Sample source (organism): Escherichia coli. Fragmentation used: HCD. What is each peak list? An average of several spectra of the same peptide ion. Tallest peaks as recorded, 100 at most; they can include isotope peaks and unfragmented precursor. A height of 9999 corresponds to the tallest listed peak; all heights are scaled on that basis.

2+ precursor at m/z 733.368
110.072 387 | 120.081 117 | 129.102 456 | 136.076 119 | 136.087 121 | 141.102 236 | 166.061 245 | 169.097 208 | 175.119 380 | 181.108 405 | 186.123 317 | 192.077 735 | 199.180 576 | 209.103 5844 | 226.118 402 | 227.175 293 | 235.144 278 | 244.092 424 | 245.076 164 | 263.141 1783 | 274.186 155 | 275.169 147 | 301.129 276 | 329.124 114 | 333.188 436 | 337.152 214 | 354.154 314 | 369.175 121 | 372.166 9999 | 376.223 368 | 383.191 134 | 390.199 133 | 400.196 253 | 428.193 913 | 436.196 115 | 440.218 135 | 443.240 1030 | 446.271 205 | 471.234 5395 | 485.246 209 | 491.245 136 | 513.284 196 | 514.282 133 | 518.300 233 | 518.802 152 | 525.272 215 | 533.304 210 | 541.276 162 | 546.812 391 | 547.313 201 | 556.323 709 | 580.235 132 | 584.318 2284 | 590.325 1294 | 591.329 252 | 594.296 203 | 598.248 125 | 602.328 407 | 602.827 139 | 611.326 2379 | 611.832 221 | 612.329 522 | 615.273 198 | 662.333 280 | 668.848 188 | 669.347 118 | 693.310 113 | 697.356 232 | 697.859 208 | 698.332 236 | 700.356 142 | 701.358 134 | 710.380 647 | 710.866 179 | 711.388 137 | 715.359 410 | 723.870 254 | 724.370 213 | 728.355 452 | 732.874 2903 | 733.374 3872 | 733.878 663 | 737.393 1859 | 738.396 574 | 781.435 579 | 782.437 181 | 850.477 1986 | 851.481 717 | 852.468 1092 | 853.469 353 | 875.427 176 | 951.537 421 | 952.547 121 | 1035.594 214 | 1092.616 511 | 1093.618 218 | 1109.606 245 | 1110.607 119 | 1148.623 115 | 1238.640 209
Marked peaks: 120.081 -> imm. F | 175.119 -> y(1) | 244.092 -> b(3) | 333.188 -> y(3) | 446.271 -> y(4) | 533.304 -> y(5) | 590.325 -> y(6) | 591.329 -> y(6) 13C | 598.248 -> b(6)-H2O | 733.374 -> parent++ | 733.878 -> parent++ 13C | 737.393 -> y(7) | 738.396 -> y(7) 13C | 850.477 -> y(8) | 851.481 -> y(8) 13C
ID: AGDEGK(+58.01)LFGSIGTR
Probability: 90%
PTMs: carboxymethylation on K6
Elemental formula: C62H100N18O23
Calculated mass: 1464.7209 Da
Source protein: Large ribosomal subunit protein bL9 (rplI, P0A7R1)
Taxon: Escherichia coli